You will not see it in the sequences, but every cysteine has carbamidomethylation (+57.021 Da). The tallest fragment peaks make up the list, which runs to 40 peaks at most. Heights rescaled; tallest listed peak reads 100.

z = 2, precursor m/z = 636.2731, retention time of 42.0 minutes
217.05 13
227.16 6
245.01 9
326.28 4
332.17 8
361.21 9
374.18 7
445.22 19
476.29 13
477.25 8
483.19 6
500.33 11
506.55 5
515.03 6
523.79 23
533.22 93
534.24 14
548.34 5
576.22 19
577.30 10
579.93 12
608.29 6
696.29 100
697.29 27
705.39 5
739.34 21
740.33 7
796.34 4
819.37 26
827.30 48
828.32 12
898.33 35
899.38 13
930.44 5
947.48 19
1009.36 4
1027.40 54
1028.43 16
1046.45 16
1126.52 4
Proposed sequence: LMEAMYGDEGR
Chance of being right: 99%
Intensity explained: 78%; Bonds covered: 8 of 10; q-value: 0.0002; Measured neutral mass: 1270.532 Da; Order taken from the database: E9-R11
Interpreted peaks:
y3: 361.21
y4: 476.29
y5: 533.22
y6: 696.29
y7: 827.30
y8: 898.33
y9: 1027.40
y10^2: 579.93
b2: 245.01
b3: 374.18
b4: 445.22
b5: 576.22
b6: 739.34
b7: 796.34
y9-H2O: 1009.36
b2-H2O: 227.16
a2: 217.05
a5: 548.34
y5 M+1: 534.24
y6 M+1: 697.29
b6 M+1: 740.33
y7 M+1: 828.32
y8 M+1: 899.38
y9 M+1: 1028.43

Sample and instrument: Organism of origin: Trypanosoma cruzi Dm28c. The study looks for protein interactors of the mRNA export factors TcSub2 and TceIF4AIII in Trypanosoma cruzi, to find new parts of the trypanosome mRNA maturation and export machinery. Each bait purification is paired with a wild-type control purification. Affinity-purified proteins were run into 4–12% NuPAGE gel, silver-stained, excised and digested in-gel with trypsin; peptides were analysed by nano LC-MS/MS on C18 with an Orbitrap (data-dependent CID). enzyme=trypsin. The mass spectrometer was LTQ Orbitrap XL ETD. Low-resolution MS/MS; allow 0.5 m/z on fragment masses.